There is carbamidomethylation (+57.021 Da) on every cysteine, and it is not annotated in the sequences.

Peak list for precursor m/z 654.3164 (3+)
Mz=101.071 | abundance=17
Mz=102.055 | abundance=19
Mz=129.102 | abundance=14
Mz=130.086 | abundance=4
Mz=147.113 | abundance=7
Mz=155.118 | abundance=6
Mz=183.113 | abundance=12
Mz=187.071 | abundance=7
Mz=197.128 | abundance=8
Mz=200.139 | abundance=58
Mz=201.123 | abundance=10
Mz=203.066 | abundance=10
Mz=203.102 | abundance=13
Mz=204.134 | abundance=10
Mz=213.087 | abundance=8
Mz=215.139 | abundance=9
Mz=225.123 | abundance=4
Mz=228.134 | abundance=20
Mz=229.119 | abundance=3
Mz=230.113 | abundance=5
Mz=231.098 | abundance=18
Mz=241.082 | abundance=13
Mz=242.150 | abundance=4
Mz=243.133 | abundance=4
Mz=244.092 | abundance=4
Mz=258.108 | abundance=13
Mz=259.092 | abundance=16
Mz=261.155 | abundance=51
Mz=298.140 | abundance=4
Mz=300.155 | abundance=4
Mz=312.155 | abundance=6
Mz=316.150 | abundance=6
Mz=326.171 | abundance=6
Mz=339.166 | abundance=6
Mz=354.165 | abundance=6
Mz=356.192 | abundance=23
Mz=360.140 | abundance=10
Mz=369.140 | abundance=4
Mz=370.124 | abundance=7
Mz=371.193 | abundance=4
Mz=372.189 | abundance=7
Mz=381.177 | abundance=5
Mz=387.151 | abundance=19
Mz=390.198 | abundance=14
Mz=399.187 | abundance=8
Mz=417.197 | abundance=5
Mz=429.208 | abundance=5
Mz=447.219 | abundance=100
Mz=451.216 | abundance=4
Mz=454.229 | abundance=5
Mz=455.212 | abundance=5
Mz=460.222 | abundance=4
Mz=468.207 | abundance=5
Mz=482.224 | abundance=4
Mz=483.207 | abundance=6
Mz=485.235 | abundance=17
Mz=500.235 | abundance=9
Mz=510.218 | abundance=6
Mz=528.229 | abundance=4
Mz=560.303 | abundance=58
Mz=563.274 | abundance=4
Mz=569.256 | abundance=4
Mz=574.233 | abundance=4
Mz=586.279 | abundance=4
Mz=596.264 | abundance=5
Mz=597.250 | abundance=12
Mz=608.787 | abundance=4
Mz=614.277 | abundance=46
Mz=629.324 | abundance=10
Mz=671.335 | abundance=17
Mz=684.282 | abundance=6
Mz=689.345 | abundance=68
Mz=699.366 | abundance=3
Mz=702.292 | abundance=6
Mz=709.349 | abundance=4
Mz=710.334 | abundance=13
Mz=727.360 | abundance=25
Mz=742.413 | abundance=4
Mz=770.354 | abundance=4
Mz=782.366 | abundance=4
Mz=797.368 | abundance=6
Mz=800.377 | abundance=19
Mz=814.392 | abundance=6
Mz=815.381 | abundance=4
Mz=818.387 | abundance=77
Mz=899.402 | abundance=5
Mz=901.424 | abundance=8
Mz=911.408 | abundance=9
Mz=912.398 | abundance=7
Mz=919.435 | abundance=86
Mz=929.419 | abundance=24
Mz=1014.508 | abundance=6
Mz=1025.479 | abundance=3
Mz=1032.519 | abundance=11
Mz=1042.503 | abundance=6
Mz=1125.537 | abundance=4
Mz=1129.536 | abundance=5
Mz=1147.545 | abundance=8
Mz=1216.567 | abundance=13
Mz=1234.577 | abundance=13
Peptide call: NLQEEISDLTEQ[Deamidated]LGEGGK (confidence 99%)
Monoisotopic mass: 1959.9273 Da
Error: +0.0 ppm
Bond coverage: 16 of 17
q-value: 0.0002
Source protein: Myosin-6 (MYH6, P13533)
Location: 1506-1523
Organism: Homo sapiens
Measured neutral mass: 1959.927 Da
Residues whose order the peaks leave open: N1-L2
Labelled peaks: imm(Q) = 101.071 | imm(E) = 102.055 | y(1)-H2O = 129.102 | y(1)-NH3 = 130.086 | y(1) = 147.113 | internal IS-H2O = 183.113 | internal GE = 187.071 | internal LT-H2O = 197.128 | a(2) = 200.139 | internal IS = 201.123 | internal SD = 203.066 | internal TE-CO = 203.102 | y(2) = 204.134 | internal TE-H2O = 213.087 | internal LT = 215.139 | internal EI-H2O = 225.123 | b(2) = 228.134 | internal DL = 229.119 | internal QE-CO = 230.113 | internal TE = 231.098 | internal EE-H2O = 241.082 | internal LQ = 242.150 | internal EI = 243.133 | internal GEG = 244.092 | internal QE = 258.108 | internal EE = 259.092 | y(3) = 261.155 | internal ISD-H2O = 298.140 | internal Q[Deamidated]LG = 300.155 | internal ISD = 316.150 | b(3)-NH3 = 339.166 | b(3) = 356.192 | internal TEQ[Deamidated] = 360.140 | internal QEE-H2O = 369.140 | internal LQE = 371.193 | y(4)-H2O = 372.189 | internal QEE = 387.151 | y(4) = 390.198 | internal SDLT = 417.197 | y(5)-H2O = 429.208 | y(5) = 447.219 | y(9)-H2O++ = 451.216 | y(9)++ = 460.222 | b(4)-NH3 = 468.207 | b(4) = 485.235 | internal LQEE = 500.235 | y(6) = 560.303 | a(5) = 586.279 | b(5)-H2O = 596.264 | b(5)-NH3 = 597.250 | y(12)-H2O++ = 608.787 | b(5) = 614.277 | y(7)-H2O = 671.335 | y(7) = 689.345 | a(6) = 699.366 | b(6)-H2O = 709.349 | b(6)-NH3 = 710.334 | b(6) = 727.360 | b(7)-NH3 = 797.368 | y(8)-H2O = 800.377 | b(7) = 814.392 | y(8) = 818.387 | y(9)-H2O = 901.424 | b(8)-H2O = 911.408 | b(8)-NH3 = 912.398 | y(9) = 919.435 | b(8) = 929.419 | y(10)-H2O = 1014.508 | b(9)-NH3 = 1025.479 | y(10) = 1032.519 | b(9) = 1042.503 | b(10)-H2O = 1125.537 | y(11)-H2O = 1129.536 | y(11) = 1147.545 | y(12)-H2O = 1216.567 | y(12) = 1234.577

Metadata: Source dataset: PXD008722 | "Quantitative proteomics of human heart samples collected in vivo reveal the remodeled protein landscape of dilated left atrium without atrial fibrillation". The sample material stems from Homo sapiens. Experimental condition: material: right atrium biopsy; clinical group: mitral valve regurgitation; fraction: 4. Protease used: trypsin. Instrument: Q Exactive; fragmentation: HCD.